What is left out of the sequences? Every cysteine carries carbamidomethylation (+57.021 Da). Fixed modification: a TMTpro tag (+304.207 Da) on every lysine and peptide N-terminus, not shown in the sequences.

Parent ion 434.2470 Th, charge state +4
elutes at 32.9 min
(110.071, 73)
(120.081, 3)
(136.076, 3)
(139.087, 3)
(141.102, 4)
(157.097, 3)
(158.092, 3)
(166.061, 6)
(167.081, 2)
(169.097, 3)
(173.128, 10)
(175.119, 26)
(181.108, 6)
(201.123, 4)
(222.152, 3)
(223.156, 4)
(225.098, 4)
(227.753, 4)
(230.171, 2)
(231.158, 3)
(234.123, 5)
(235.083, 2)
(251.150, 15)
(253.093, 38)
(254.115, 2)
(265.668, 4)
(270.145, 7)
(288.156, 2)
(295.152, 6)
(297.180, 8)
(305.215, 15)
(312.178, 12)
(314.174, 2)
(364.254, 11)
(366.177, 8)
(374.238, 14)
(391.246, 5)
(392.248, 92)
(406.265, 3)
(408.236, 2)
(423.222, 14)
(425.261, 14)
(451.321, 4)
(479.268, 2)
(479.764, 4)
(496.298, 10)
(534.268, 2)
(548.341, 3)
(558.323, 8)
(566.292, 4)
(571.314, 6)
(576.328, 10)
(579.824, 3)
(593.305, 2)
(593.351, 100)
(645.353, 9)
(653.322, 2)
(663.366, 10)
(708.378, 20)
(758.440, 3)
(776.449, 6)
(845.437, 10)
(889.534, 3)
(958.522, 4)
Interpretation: SPSSLLHDPALHR (99%)
Modified residues: only the fixed ones
Formula: C70[13C]7H125N21[15N]2O22
Intensity explained: 87%
Bonds covered: 11 of 12
Source protein: DNA polymerase epsilon catalytic subunit A (POLE, Q07864)
Protein positions: 1827-1839
Protein's organism: Homo sapiens
Measured neutral mass: 1732.959 Da
Order taken from the database: P2-S3
Fragment annotation:
175.119: y1 +R
312.178: y2 +H
425.261: y3 +L
496.298: y4 +A
593.351: y5 +P
297.180: y5(2+)
708.378: y6 +D
845.437: y7 +H
423.222: y7(2+)
958.522: y8 +L
479.764: y8(2+)
579.824: y10(2+) +SL
392.248: b1 +S
576.328: b3 +PS
663.366: b4 +S
776.449: b5 +L
889.534: b6 +L
571.314: b8(2+) +HD
158.092: y1-NH3
295.152: y2-NH3
408.236: y3-NH3
479.268: y4-NH3
558.323: b3-H2O
645.353: b4-H2O
758.440: b5-H2O
364.254: a1
548.341: a3
141.102: PA-CO internal
169.097: PA internal
173.128: SL-CO internal
201.123: SL internal
223.156: LH-CO internal
225.098: HD-CO internal
251.150: LH internal
253.093: HD internal
270.145: SSL-H2O internal
288.156: SSL internal
366.177: LHD internal
110.071: imm. H
305.215: tag ion

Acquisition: The sample was sourced from Homo sapiens. Conditions of this sample: material: cells. Digestion: trypsin. Fragmentation | HCD.